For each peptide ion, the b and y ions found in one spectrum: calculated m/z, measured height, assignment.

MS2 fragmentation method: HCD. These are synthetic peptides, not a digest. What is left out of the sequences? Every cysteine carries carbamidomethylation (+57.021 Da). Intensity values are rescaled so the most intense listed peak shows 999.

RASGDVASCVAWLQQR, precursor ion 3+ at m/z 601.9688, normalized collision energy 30
{801.437, 999}(y6) {730.399, 969}(y5) {544.320, 619}(y4) {431.236, 430}(y3) {586.294, 410}(b6) {657.331, 400}(b7)
{329.169, 370}(b7^2) {904.394, 370}(b9) {1074.500, 310}(b11) {900.505, 250}(y7) {487.226, 190}(b5) {744.363, 190}(b8)
{1003.463, 150}(b10) {303.178, 140}(y2) {175.119, 130}(y1) {372.685, 90}(b8^2) {630.793, 90}(b12^2) {372.199, 80}(b4)
{1060.536, 80}(y8) {365.703, 70}(y5^2) {502.235, 70}(b10^2) {1147.568, 70}(y9) {716.854, 60}(y12^2) {745.364, 60}(y13^2)
{537.753, 50}(b11^2) {293.651, 40}(b6^2) {452.701, 40}(b9^2) {1260.579, 40}(b12) {401.222, 30}(y6^2) {687.335, 30}(b13^2)
{158.092, 10}(b3^2) {450.756, 10}(y7^2) {815.394, 10}(b15^2)

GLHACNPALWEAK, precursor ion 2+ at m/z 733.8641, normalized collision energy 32
{308.172, 999}(b3) {648.811, 869}(y11^2) {934.456, 609}(b9) {218.150, 599}(y2) {1159.556, 589}(y10) {147.113, 539}(y1)
{533.272, 519}(y4) {653.282, 450}(b6) {814.446, 420}(y7) {1088.519, 340}(y9) {347.193, 330}(y3) {379.209, 310}(b4)
{821.372, 300}(b8) {539.240, 220}(b5) {928.489, 200}(y8) {1120.536, 190}(b10) {646.356, 110}(y5) {717.393, 100}(y6)
{171.113, 50}(b2)

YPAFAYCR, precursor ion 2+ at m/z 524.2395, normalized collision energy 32
{787.356, 999}(y6) {716.318, 809}(y5) {442.708, 749}(y7^2) {569.250, 450}(y4) {884.408, 310}(y7) {261.123, 210}(b2)
{175.119, 200}(y1) {498.213, 180}(y3) {332.160, 120}(b3) {335.150, 30}(y2) {358.663, 30}(y5^2) {479.229, 30}(b4)
{550.266, 20}(b5)

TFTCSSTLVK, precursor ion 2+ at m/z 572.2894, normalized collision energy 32
{895.455, 999}(y8) {249.123, 410}(b2) {794.408, 390}(y7) {634.377, 380}(y6) {147.113, 260}(y1) {246.181, 130}(y2)
{547.345, 110}(y5) {350.171, 60}(b3) {359.265, 60}(y3) {460.313, 50}(y4) {397.707, 40}(y7^2) {448.231, 30}(y8^2)

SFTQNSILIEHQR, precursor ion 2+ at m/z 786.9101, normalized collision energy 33
{795.447, 999}(y6) {1109.606, 669}(y9) {569.279, 649}(y4) {682.363, 589}(y5) {995.563, 539}(y8) {440.236, 450}(y3)
{908.531, 420}(y7) {235.108, 330}(b2) {175.119, 210}(y1) {1237.665, 200}(y10) {303.178, 170}(y2) {1338.712, 160}(y11)
{336.155, 110}(b3) {669.860, 50}(y11^2) {578.257, 40}(b5) {498.285, 30}(y8^2) {555.307, 30}(y9^2) {464.214, 20}(b4)
{619.336, 20}(y10^2)